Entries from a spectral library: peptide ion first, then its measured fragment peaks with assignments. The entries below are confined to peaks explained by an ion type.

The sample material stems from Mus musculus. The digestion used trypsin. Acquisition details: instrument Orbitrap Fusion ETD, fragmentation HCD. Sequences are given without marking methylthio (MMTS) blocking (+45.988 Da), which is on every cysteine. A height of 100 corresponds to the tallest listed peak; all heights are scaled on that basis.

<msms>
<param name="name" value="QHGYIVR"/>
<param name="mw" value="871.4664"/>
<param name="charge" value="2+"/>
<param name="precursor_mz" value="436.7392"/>
<msms>
  <peak mz="744.411" intensity="4" label="y6"/>
  <peak mz="607.356" intensity="100" label="y5"/>
  <peak mz="590.332" intensity="3" label="y5-NH3"/>
  <peak mz="581.283" intensity="3" label="b5-H2O"/>
  <peak mz="550.335" intensity="14" label="y4"/>
  <peak mz="469.185" intensity="6" label="b4-NH3"/>
  <peak mz="468.199" intensity="3" label="b4-H2O"/>
  <peak mz="427.735" intensity="11" label="parent-H2O²⁺"/>
  <peak mz="387.271" intensity="9" label="y3"/>
  <peak mz="372.711" intensity="11" label="y6²⁺"/>
  <peak mz="370.246" intensity="3" label="y3-NH3"/>
  <peak mz="334.176" intensity="8" label="int GYI"/>
  <peak mz="306.120" intensity="11" label="b3-NH3"/>
  <peak mz="274.187" intensity="7" label="y2"/>
  <peak mz="257.161" intensity="10" label="y2-NH3"/>
  <peak mz="249.098" intensity="30" label="b2-NH3"/>
  <peak mz="248.114" intensity="12" label="b2-H2O"/>
  <peak mz="195.087" intensity="6" label="int HG"/>
  <peak mz="175.119" intensity="48" label="y1"/>
  <peak mz="158.092" intensity="8" label="y1-NH3"/>
  <peak mz="136.076" intensity="3" label="Imm-Y"/>
</msms>
</msms>
Assignment confidence: 0.99

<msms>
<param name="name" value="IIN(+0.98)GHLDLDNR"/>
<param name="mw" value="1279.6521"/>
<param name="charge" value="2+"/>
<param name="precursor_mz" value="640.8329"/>
<msms>
  <peak mz="1054.497" intensity="100" label="y9"/>
  <peak mz="1037.479" intensity="16" label="y9-NH3"/>
  <peak mz="992.519" intensity="13" label="b9"/>
  <peak mz="939.468" intensity="34" label="y8"/>
  <peak mz="882.458" intensity="11" label="y7"/>
  <peak mz="764.391" intensity="9" label="b7"/>
  <peak mz="745.387" intensity="39" label="y6"/>
  <peak mz="632.310" intensity="37" label="y5"/>
  <peak mz="631.828" intensity="11" label="parent-H2O²⁺"/>
  <peak mz="584.294" intensity="28" label="y10²⁺"/>
  <peak mz="575.281" intensity="10" label="y10-H2O²⁺"/>
  <peak mz="536.290" intensity="12" label="b5"/>
  <peak mz="527.752" intensity="78" label="y9²⁺"/>
  <peak mz="518.747" intensity="12" label="y9-H2O²⁺"/>
  <peak mz="517.275" intensity="32" label="y4"/>
  <peak mz="470.238" intensity="19" label="y8²⁺"/>
  <peak mz="441.727" intensity="25" label="y7²⁺"/>
  <peak mz="423.200" intensity="16" label="int IN(+0.98)GH"/>
  <peak mz="310.114" intensity="19" label="int N(+0.98)GH"/>
  <peak mz="289.162" intensity="93" label="y2"/>
  <peak mz="251.150" intensity="11" label="int HL"/>
  <peak mz="227.175" intensity="11" label="b2"/>
  <peak mz="199.181" intensity="61" label="a2"/>
  <peak mz="175.119" intensity="25" label="y1"/>
</msms>
</msms>
Assignment confidence: 0.99

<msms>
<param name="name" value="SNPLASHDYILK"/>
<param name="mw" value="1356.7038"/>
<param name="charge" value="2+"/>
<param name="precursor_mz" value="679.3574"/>
<msms>
  <peak mz="1156.640" intensity="52" label="y10"/>
  <peak mz="1098.525" intensity="13" label="b10"/>
  <peak mz="1059.589" intensity="27" label="y9"/>
  <peak mz="985.437" intensity="12" label="b9"/>
  <peak mz="946.501" intensity="94" label="y8"/>
  <peak mz="875.463" intensity="59" label="y7"/>
  <peak mz="788.432" intensity="14" label="y6"/>
  <peak mz="651.371" intensity="22" label="y5"/>
  <peak mz="621.300" intensity="15" label="int PLASHD"/>
  <peak mz="578.822" intensity="100" label="y10²⁺"/>
  <peak mz="536.344" intensity="21" label="y4"/>
  <peak mz="506.270" intensity="12" label="int PLASH"/>
  <peak mz="503.186" intensity="11" label="int SHDY"/>
  <peak mz="299.134" intensity="24" label="b3"/>
  <peak mz="282.180" intensity="15" label="int PLA"/>
  <peak mz="260.196" intensity="28" label="y2"/>
  <peak mz="202.082" intensity="58" label="b2"/>
  <peak mz="147.112" intensity="61" label="y1"/>
  <peak mz="136.075" intensity="21" label="Imm-Y"/>
  <peak mz="130.085" intensity="26" label="y1-NH3"/>
  <peak mz="129.102" intensity="50" label="y1-H2O"/>
</msms>
</msms>
Assignment confidence: 0.99